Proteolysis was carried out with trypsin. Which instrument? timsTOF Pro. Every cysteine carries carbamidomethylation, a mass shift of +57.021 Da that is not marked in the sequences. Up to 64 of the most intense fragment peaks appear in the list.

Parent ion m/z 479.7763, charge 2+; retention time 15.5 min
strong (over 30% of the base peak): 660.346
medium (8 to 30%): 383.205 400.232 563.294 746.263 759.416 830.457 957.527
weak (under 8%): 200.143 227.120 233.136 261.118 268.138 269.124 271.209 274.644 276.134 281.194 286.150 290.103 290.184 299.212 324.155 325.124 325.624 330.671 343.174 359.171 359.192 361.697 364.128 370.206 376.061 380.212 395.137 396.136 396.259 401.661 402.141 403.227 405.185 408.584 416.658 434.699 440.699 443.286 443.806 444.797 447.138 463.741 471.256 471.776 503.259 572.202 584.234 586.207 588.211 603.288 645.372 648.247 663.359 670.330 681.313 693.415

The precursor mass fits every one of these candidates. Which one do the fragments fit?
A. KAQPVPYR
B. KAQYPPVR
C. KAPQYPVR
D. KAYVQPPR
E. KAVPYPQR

It is E, KAVPYPQR.

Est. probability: 98%
Identified fragments: y5 at 660.346; y7 at 830.457; y6 at 759.416; y3 at 400.232; y3-NH3 at 383.205; y4 at 563.294; y5++ at 330.671; b3-H2O at 281.194; b2 at 200.143; b3 at 299.212; y2-NH3 at 286.150; p-NH3++ at 471.256; y6++ at 380.212; a3 at 271.209; b4 at 396.259